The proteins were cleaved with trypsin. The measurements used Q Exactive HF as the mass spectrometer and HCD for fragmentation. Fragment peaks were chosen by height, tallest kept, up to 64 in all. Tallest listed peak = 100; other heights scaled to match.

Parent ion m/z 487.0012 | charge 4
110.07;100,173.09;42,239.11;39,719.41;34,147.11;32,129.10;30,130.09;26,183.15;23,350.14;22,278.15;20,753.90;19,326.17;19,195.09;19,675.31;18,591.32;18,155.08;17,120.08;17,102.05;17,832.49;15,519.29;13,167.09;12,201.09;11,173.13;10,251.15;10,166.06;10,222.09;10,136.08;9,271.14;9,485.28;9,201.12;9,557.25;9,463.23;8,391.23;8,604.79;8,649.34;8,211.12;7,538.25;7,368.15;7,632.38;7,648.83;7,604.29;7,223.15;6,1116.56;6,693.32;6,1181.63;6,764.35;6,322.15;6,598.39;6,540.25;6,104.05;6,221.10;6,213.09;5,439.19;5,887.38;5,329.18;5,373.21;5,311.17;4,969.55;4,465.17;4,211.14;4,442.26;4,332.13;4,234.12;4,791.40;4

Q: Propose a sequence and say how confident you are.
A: AETHPIDPDHISIGALMK
Conf.: 99%

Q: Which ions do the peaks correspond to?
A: y(1) +K (147.11), y(2) +M (278.15), y(3) +L (391.23), y(5) +GA (519.29), y(6) +I (632.38), y(7) +S (719.41), y(8) +I (832.49), y(9) +H (969.55), y(9)++ (485.28), y(11) +PD (1181.63), y(11)++ (591.32), y(12)++ +D (648.83), y(14)++ +PI (753.90), b(2) +AE (201.09), b(4) +TH (439.19), b(7) +PID (764.35), b(10)++ +PDH (557.25), y(1)-H2O (129.10), y(1)-NH3 (130.09), a(2) (173.09), int. IS-CO (173.13), int. PI-CO (183.15), int. IS (201.12), int. TH-CO (211.12), int. PI (211.14), int. DP (213.09), int. TH-H2O (221.10), int. HI-CO (223.15), int. TH (239.11), int. HI (251.15), int. PID (326.17), int. SIGA (329.18), int. PDH (350.14), int. ETH (368.15), int. HPID (463.23), int. DPDH (465.17), int. PIDPD (538.25), int. PIDPDH (675.31), imm. E (102.05), imm. M (104.05), imm. H (110.07), y(12)++ isotope (649.34)

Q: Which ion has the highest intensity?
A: The peak at m/z 110.07 comes from imm. H, that is, the immonium ion of histidine.

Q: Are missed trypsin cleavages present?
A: No missed sites.

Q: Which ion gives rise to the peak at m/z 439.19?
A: Ion: b(4). m/z: 439.19. Corresponds to the first 4 residues (AETH), charge 1+.